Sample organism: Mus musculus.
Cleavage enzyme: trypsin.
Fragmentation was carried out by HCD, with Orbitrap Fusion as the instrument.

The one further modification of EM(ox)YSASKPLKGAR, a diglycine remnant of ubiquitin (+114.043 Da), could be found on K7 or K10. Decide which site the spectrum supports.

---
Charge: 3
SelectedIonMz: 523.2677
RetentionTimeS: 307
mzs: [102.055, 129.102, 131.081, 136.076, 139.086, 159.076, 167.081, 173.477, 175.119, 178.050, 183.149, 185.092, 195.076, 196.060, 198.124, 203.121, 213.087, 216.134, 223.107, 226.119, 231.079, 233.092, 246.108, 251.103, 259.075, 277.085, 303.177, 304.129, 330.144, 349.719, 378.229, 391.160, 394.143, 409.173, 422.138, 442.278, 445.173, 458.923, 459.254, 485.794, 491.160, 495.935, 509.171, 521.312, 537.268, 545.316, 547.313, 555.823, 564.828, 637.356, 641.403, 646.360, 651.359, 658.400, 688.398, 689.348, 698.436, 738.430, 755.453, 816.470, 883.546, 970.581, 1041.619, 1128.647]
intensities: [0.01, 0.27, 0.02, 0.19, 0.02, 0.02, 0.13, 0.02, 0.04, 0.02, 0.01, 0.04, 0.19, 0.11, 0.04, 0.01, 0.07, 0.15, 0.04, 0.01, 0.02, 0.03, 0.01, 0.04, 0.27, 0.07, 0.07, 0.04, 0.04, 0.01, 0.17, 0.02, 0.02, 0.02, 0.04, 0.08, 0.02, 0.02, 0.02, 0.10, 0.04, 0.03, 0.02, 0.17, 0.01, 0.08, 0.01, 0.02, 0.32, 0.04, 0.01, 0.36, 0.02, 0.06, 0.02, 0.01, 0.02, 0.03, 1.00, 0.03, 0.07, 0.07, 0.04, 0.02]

The evidence from y6^2 at 378.229, y4 at 545.316 and y6 at 755.453 fits K10 and not K7. Localized to K10: EM(ox)YSASKPLK(gg)GAR.

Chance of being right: 0.99
Fragment annotation: 175.119 y1 | 303.177 y3 | 545.316 y4 | 658.400 y5 | 755.453 y6 | 378.229 y6^2 | 883.546 y7 | 442.278 y7^2 | 970.581 y8 | 485.794 y8^2 | 1041.619 y9 | 521.312 y9^2 | 1128.647 y10 | 564.828 y10^2 | 646.360 y11^2 | 277.085 b2 | 738.430 y6-NH3 | 555.823 y10-H2O^2 | 637.356 y11-H2O^2 | 213.087 b2-CH4SO | 259.075 b2-H2O | 422.138 b3-H2O | 509.171 b4-H2O | 102.055 a1 | 131.081 internal SA-CO | 159.076 internal SA | 198.124 internal SK-H2O | 216.134 internal SK | 223.107 internal YS-CO | 233.092 internal YS-H2O | 246.108 internal SAS | 251.103 internal YS | 409.173 internal YSAS | 136.076 Imm-Y